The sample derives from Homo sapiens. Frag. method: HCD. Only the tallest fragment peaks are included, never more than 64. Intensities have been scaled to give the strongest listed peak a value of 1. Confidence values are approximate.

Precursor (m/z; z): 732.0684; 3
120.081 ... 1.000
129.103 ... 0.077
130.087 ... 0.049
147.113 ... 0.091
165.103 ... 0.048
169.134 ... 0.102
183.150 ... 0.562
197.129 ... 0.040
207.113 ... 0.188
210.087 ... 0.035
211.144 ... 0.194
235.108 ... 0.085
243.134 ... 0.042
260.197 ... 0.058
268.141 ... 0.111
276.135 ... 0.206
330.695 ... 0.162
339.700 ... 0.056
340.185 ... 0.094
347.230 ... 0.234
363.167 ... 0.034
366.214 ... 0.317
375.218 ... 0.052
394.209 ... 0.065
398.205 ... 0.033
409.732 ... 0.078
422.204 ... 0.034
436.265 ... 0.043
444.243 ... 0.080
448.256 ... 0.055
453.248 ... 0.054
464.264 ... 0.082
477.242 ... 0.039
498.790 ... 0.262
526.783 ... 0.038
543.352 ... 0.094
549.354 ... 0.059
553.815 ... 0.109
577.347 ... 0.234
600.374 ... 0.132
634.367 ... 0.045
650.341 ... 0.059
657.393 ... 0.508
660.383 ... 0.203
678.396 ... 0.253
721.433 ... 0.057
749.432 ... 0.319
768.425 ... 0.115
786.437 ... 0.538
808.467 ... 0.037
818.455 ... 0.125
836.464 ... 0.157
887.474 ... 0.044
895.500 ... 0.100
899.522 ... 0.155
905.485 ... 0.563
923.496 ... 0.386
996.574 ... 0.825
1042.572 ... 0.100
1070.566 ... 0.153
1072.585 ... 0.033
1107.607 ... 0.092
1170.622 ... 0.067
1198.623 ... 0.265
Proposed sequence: (pyro)-QRPVLTASSFQPIEGGPVSLK (0.99)
PTMs: cyclisation to pyroglutamate on the N-terminus; Formula: C99H160N26O30; Bonds covered: 17 of 20; Source protein: Fc receptor-like protein 2 (FCRL2, Q96LA5); Precursor neutral mass: 2193.183 Da
Peaks accounted for: F immonium (120.081), y1-H2O (129.103), y1-NH3 (130.087), y1 (147.113), PV-CO internal (169.134), PI-CO internal (183.150), PV internal (197.129), SF-CO internal (207.113), PI internal (211.144), SF internal (235.108), IE internal (243.134), y2 (260.197), b2 (268.141), FQ internal (276.135), b6-H2O 2+ (330.695), b6 2+ (339.700), PIE internal (340.185), y3 (347.230), SFQ internal (363.167), b7-H2O 2+ (366.214), b7 2+ (375.218), b8-H2O 2+ (409.732), a4 (436.265), b9-H2O 2+ (453.248), b4 (464.264), y10 2+ (498.790), b10-H2O 2+ (526.783), y5 (543.352), a5 (549.354), y11-H2O 2+ (553.815), b5 (577.347), y6 (600.374), y7 (657.393), b6-H2O (660.383), b6 (678.396), a7 (721.433), b7 (749.432), y8-H2O (768.425), y8 (786.437), a8 (808.467), b8-H2O (818.455), b8 (836.464), a9 (895.500), y9 (899.522), b9-H2O (905.485), b9 (923.496), y10 (996.574), a10 (1042.572), b10 (1070.566), y11-NH3 (1107.607), a11 (1170.622), b11 (1198.623)